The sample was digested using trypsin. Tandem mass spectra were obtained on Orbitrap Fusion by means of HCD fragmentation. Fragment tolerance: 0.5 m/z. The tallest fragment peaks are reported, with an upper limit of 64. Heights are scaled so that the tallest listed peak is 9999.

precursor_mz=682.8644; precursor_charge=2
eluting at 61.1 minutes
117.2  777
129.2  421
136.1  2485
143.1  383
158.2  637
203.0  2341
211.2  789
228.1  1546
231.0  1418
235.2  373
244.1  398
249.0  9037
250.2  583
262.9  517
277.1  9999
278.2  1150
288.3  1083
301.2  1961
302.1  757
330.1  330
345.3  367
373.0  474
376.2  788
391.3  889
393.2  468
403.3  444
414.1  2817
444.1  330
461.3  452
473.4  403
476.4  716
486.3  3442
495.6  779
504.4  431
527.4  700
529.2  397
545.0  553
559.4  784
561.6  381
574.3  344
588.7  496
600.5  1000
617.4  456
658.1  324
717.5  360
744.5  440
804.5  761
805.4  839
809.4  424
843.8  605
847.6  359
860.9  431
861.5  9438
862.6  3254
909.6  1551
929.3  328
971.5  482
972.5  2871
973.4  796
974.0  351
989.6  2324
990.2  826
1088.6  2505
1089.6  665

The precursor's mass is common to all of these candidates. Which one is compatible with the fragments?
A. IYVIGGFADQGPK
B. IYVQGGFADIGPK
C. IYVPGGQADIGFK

B, IYVQGGFADIGPK. Looking at matched b and y ions, we get 8 for A, 15 for B and 7 for C.

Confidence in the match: confident
Identified fragments: y1-H2O (129.2); Y immonium (136.1); y2 (244.1); a2 (249.0); b2 (277.1); y3 (301.2); b3 (376.2); y4 (414.1); a4 (476.4); b4-H2O (486.3); b4 (504.4); y5 (529.2); y11^2 (545.0); y6 (600.5); y8 (804.5); y9 (861.5); y9+i (862.6); y10-H2O (971.5); y10-NH3 (972.5); y10-NH3+i (973.4); y10 (989.6); y11 (1088.6); y11+i (1089.6)